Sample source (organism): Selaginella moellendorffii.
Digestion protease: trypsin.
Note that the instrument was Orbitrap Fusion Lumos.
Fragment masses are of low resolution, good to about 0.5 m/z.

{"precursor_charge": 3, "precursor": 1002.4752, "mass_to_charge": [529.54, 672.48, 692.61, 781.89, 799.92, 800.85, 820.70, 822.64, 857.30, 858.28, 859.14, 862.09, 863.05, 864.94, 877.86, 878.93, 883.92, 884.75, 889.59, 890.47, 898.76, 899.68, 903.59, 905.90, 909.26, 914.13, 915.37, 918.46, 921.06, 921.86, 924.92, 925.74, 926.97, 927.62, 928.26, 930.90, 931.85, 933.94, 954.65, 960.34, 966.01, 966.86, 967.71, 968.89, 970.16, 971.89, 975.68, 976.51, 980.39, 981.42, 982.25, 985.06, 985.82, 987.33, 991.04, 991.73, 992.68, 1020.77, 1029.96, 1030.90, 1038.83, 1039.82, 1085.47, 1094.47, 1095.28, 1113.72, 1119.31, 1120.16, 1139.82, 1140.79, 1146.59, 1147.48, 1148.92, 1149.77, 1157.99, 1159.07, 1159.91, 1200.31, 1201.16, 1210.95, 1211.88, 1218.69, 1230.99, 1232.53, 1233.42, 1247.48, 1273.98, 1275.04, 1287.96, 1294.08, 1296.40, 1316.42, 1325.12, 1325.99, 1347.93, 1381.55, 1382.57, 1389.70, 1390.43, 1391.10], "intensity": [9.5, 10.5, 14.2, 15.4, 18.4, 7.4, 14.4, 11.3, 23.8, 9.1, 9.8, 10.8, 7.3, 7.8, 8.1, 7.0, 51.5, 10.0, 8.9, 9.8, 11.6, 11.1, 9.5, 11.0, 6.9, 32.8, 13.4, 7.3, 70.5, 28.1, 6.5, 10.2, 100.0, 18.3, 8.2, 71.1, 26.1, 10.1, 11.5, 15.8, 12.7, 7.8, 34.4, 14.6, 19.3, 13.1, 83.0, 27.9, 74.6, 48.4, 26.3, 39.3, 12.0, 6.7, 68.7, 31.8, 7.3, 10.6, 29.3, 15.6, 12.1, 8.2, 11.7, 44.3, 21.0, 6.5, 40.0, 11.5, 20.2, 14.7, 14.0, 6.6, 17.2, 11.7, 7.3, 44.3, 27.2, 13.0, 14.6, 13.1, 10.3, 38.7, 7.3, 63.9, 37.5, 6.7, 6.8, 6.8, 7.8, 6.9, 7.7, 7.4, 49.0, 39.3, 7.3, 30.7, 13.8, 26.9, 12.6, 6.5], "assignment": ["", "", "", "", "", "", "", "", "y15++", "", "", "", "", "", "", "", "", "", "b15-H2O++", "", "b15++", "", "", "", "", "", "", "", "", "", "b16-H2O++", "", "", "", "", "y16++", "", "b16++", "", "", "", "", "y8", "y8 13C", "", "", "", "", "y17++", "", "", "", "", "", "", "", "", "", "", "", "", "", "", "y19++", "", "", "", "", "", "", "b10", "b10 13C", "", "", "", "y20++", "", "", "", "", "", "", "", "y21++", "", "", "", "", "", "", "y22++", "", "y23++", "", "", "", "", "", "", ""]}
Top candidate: EVEGQM[Oxidation]EEVVFDHLHATAFQYSPLGR
Match confidence: 99%
Theoretical neutral mass: 3004.4025 Da; Intensity explained: 23%; Bond coverage: 11 of 25; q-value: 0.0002; Neutral mass: 3004.404 Da